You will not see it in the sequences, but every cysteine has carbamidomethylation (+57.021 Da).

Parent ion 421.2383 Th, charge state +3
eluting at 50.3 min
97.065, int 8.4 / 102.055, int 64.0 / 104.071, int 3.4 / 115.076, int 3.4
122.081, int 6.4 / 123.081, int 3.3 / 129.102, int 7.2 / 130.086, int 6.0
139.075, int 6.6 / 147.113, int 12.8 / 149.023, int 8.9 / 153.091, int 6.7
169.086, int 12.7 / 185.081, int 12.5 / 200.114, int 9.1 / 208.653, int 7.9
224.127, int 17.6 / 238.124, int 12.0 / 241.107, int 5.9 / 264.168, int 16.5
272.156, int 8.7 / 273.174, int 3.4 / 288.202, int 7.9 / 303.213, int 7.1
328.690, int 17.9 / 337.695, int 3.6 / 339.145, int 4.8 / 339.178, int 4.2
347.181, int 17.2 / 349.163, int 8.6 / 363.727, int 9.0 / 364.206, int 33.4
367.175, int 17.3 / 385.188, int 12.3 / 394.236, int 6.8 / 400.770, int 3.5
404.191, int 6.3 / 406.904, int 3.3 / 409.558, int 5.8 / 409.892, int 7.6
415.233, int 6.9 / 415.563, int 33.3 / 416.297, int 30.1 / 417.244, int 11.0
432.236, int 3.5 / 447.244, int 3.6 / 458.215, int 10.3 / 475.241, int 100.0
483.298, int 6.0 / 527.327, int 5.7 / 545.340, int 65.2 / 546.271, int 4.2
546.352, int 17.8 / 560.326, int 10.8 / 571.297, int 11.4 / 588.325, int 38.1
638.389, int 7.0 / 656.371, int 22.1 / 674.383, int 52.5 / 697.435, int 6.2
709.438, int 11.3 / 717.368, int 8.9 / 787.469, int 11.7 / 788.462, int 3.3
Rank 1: [+43.0058]-RFQLEELRK (0.99)
Modifications: carbamylation on the N-terminus; Calculated monoisotopic mass: 1260.6939 Da; Mass error: -0.6 ppm; Share of listed intensity explained: 67%; Backbone bonds with an ion: 8 of 8; From protein: Ataxin-2-like protein (ATXN2L, Q8WWM7); Residues: 539-547; Measured neutral mass: 1260.693 Da
Labelled peaks: immonium E (102.055), y1-H2O (129.102), y1-NH3 (130.086), y1 (147.113), b1 (200.114), y3 2+ (208.653), b3 2+ (238.124), y4-H2O 2+ (264.168), y4 2+ (273.174), y2 (303.213), y5-H2O 2+ (328.690), y5 2+ (337.695), b2 (347.181), y6 2+ (394.236), p-H2O 3+ (415.233), p-NH3 3+ (415.563), y3 (416.297), a3 (447.244), b3-NH3 (458.215), b3 (475.241), y4-H2O (527.327), y4 (545.340), a4 (560.326), b4-NH3 (571.297), b4 (588.325), y5-H2O (656.371), y5 (674.383), b5 (717.368), y6 (787.469)

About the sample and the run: Sample source (organism): Homo sapiens. Sample details: strain: U2OS; extract: His10-SUMO-2 conjugate purification (denaturing). Digestion enzyme: trypsin. Peptide fragmentation: HCD.